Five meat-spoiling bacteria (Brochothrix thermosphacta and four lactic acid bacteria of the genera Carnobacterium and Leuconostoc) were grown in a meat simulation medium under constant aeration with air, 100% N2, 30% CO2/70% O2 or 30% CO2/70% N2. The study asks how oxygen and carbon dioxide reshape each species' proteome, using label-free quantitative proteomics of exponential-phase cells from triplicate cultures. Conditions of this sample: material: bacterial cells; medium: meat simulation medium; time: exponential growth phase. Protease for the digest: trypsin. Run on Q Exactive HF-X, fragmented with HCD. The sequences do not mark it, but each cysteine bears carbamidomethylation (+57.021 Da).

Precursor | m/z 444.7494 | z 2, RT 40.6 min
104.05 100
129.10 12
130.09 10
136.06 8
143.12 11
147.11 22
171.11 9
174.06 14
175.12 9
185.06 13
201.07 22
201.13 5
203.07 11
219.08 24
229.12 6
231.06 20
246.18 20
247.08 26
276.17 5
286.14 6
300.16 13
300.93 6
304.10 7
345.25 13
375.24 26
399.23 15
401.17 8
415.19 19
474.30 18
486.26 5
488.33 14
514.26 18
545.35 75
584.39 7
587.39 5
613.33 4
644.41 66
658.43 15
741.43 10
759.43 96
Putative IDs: {"DDLGIVTR": "very strong"}
Mass error: +14.6 ppm
Matched intensity: 29%
Cleavages seen: 6 of 7
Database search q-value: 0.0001
Neutral mass: 887.484 Da
Ion assignments:
y1	175.12
a2	203.07
b2	231.06
y2	276.17
DLG internal	286.14
y3	375.24
DLGI internal	399.23
b4	401.17
a5	486.26
y4	488.33
b5	514.26
y5	545.35
b6	613.33
y6	658.43
Further peaks fit a co-eluting peptide: MDGIEVVK, 2+, precursor 445.74. Ions: y1 147.11, y2 246.18, b2 247.08, b3 304.10, y3 345.25, y4 474.30, y5 587.39, y6 644.41, y7 759.43